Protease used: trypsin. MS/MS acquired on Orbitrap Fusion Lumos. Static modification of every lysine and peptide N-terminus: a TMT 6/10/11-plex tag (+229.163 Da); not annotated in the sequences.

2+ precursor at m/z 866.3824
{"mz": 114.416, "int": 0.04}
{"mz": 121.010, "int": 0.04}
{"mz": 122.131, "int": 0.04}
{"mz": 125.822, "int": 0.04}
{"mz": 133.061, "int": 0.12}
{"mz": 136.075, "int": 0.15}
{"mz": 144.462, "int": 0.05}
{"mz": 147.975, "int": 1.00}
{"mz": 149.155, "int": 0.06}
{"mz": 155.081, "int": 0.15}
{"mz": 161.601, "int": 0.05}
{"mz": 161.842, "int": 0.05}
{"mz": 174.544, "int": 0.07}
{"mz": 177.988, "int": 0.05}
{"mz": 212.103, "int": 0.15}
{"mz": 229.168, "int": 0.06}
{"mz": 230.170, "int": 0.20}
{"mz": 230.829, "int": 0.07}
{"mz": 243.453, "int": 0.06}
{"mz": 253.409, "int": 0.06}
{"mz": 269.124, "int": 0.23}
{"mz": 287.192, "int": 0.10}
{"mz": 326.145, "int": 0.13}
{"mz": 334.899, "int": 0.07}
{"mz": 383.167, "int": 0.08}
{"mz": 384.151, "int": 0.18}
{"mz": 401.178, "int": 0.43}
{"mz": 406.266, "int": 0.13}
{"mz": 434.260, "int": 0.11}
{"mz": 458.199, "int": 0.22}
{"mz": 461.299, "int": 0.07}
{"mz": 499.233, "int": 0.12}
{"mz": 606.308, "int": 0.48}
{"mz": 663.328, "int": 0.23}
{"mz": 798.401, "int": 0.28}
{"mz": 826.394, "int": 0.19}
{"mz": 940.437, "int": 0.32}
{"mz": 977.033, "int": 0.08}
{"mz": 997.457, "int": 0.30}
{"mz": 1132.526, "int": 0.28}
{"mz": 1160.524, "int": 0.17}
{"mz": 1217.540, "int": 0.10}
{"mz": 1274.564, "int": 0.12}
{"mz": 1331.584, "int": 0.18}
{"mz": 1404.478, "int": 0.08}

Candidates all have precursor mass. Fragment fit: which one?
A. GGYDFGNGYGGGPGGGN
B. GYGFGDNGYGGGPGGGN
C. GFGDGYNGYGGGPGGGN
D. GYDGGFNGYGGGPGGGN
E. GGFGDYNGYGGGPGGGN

(C)
b and y ions that find a matching peak: 11 for A, 11 for B, 14 for C, 11 for D and 12 for E.

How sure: very high
Labelled peaks:
133.061	y1
136.075	Y immonium
155.081	internal-GP
212.103	internal-GGP
230.170	whole tag
269.124	internal-GGGP
287.192	b1
384.151	y5-NH3
401.178	y5
406.266	a2
434.260	b2
458.199	y6
606.308	b4
663.328	b5
798.401	a6
826.394	b6
940.437	b7
997.457	b8
1132.526	a9
1160.524	b9
1217.540	b10
1274.564	b11
1331.584	b12